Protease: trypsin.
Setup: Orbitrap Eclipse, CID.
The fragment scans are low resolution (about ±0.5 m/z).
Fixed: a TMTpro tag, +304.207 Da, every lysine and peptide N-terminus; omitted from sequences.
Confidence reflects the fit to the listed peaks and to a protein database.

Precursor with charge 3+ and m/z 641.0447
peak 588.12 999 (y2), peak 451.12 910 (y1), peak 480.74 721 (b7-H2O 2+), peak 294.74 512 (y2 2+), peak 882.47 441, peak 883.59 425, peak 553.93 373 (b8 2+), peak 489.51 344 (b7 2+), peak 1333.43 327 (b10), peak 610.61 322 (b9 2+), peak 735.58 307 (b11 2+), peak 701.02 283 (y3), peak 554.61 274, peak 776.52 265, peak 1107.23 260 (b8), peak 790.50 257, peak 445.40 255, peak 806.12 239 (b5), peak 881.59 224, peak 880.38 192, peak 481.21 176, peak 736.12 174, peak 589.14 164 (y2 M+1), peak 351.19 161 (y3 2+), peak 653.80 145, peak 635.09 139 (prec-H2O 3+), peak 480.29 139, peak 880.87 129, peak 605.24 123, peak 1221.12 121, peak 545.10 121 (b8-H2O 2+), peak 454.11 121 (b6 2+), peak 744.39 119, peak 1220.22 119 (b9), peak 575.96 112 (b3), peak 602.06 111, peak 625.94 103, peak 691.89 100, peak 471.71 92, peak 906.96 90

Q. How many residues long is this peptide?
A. A total of 12 residues.

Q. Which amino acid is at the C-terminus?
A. Lysine (K)

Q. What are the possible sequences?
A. GITTETAELLHK
Confidence: secure

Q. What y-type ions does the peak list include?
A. y1, y2 and y3.

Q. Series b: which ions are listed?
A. b3, b5, b6, b7, b8, b9, b10 and b11.